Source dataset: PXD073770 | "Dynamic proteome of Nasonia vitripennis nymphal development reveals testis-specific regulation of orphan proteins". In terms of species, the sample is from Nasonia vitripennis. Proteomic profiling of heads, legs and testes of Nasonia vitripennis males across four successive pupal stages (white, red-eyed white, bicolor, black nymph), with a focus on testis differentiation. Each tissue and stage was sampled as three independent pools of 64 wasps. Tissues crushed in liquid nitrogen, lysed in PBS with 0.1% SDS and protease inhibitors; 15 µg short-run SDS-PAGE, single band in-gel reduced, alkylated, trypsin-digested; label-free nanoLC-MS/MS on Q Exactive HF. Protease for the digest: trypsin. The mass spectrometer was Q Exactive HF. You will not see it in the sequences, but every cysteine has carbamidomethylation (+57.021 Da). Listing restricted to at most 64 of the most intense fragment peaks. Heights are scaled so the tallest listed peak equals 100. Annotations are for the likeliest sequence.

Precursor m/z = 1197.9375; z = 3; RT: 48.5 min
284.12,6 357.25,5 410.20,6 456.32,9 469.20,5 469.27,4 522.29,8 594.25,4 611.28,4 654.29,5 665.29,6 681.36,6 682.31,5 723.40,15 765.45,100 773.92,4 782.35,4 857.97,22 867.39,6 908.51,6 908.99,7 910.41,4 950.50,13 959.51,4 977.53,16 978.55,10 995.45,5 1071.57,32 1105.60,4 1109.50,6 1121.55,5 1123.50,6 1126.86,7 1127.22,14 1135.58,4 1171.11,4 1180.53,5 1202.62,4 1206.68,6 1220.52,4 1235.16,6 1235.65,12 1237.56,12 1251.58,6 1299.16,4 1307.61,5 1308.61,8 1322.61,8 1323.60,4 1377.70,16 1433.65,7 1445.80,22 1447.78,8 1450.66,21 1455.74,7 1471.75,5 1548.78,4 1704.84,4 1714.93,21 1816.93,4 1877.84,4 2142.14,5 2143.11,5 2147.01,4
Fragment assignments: 765.45 y7, 1071.57 y21²⁺, 1445.80 y14, 857.97 y17²⁺, 1450.66 b16, 1714.93 y17, 977.53 y9, 723.40 y14²⁺, 950.50 y19-NH3²⁺, 456.32 y4, 522.29 PPDVL internal, 1322.61 b15, 1433.65 b16-NH3, 1455.74 y29²⁺, 1235.16 y25²⁺, 284.12 PAD internal, 1123.50 b12, 665.29 b8-NH3, 867.39 b10, 1206.68 y11, 908.51 y18²⁺, 1251.58 b14, 682.31 b8, 1180.53 b13, 357.25 y3, 995.45 b11, 469.20 PADNA internal, 2142.14 y21, 2147.01 b23, 959.51 y9-H2O, 773.92 y15²⁺, 1171.11 y23²⁺, 611.28 b7, 1877.84 b20, 469.27 PAATK internal, 1299.16 y26²⁺, 594.25 b7-NH3
Shortlist:
1. AAAPADNAGQQQGAAQPQTTPATPAATKPDPPDVLPK, probability 99%
Elemental formula: C154H247N45O54 | Explained intensity: 70% | Backbone bonds with an ion: 18 of 36 | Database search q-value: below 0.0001 | Residues the ladder does not order: A1-N7, G9-Q10, P17-T19, P21-A22, P24-A26, T27-K28, P29-D30, P31-D33, L35-K37